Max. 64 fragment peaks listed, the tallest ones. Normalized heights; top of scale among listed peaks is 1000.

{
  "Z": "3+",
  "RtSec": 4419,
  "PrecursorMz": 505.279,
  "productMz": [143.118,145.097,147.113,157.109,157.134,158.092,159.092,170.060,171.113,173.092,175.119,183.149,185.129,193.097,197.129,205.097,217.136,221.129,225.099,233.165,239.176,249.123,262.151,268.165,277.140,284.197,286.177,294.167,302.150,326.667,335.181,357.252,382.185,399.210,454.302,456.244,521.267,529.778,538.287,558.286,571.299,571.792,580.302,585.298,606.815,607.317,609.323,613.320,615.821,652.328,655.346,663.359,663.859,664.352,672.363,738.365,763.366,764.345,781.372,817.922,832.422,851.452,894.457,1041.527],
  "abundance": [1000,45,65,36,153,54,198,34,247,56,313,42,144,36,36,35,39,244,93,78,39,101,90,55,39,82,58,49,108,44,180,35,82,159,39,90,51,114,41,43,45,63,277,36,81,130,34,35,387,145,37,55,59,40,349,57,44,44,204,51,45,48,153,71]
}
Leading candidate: GILATFLENRHSR
P(correct): 0.99
Calculated monoisotopic mass: 1512.8161 Da; Organism: Equus caballus; Order not fixed by the main ion series: G1-I2, L7-E8, N9-R10
Fragment matches: 143.118: a2 | 615.821: y10^2 | 672.363: y11^2 | 175.119: y1 | 580.302: y9^2 | 171.113: b2 | 221.129: int(TF-CO) | 781.372: y6-NH3 | 335.181: y5^2 | 399.210: y3 | 157.134: int(LA-CO) | 894.457: y7-NH3 | 652.328: y5-NH3 | 185.129: int(LA) | 529.778: y8^2 | 249.123: int(TF) | 225.099: int(HS) | 456.244: y7^2 | 262.151: y2 | 284.197: b3 | 382.185: y3-NH3 | 606.815: y10-H2O^2 | 1041.527: y8-NH3 | 571.792: y9-NH3^2 | 663.859: y11-H2O^2 iso1 | 286.177: int(LAT) | 173.092: int(AT) | 663.359: y11-H2O^2 | 268.165: int(LAT-H2O) | 158.092: y1-NH3 | 521.267: y8-NH3^2 | 294.167: int(RH) | 145.097: int(AT-CO) | 571.299: y9-H2O^2 | 326.667: y5-NH3^2 | 538.287: y4-NH3 | 157.109: y1-H2O

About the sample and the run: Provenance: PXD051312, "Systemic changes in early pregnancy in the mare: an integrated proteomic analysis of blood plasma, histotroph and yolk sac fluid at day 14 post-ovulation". The sample material stems from Equus caballus. Cleaved with trypsin. Fragmented by HCD.